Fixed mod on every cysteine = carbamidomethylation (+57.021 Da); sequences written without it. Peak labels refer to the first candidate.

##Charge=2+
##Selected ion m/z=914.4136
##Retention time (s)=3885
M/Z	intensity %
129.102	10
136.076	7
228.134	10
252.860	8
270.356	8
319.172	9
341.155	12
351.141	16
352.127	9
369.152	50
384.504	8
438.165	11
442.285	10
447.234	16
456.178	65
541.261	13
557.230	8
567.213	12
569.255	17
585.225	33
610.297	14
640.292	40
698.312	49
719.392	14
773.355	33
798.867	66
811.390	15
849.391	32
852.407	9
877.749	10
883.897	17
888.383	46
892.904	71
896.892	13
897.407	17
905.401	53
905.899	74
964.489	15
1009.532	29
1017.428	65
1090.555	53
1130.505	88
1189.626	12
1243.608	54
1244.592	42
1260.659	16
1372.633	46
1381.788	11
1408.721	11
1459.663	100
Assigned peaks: y(3) +SGR = 319.172 | y(4) +Q = 447.234 | y(5) +Y = 610.297 | y(6) +Y = 773.355 | y(7) +D = 888.383 | y(8) +E = 1017.428 | y(9) +L = 1130.505 | y(10) +L = 1243.608 | y(11) +E = 1372.633 | y(12) +S = 1459.663 | y(13)(2+) +H = 798.867 | y(14)(2+) +T = 849.391 | b(3) +(+43.01)-STH = 369.152 | b(4) +S = 456.178 | b(5) +E = 585.225 | b(6) +L = 698.312 | b(7) +L = 811.390 | b(3)-H2O = 351.141 | b(5)-H2O = 567.213 | a(3) = 341.155 | a(5) = 557.230 | prec-H2O(2+) = 905.401 | prec-NH3(2+) = 905.899 | immonium Y = 136.076
Plausible peptides:
* (+43.01)-STHSELLEDYYQSGR	0.99
PTMs: carbamylation on the N-terminus | Elemental formula: C77H114N22O30 | Calculated monoisotopic mass: 1826.8071 Da | Error: +3.0 ppm | Share of listed intensity explained: 67% | Bonds covered: 12 of 14 | Source protein: ATP-binding cassette sub-family D member 3 (ABCD3, P28288) | Organism: Homo sapiens | Neutral mass: 1826.813 Da | Residues the ladder does not order: S13-R15

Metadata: The specimen is from Homo sapiens. Experimental condition: strain: U2OS; treatment: hydroxyurea; time: 24 h; extract: His10-SUMO-2 conjugate purification (denaturing). The digestion used trypsin. Ion dissociation was performed by HCD.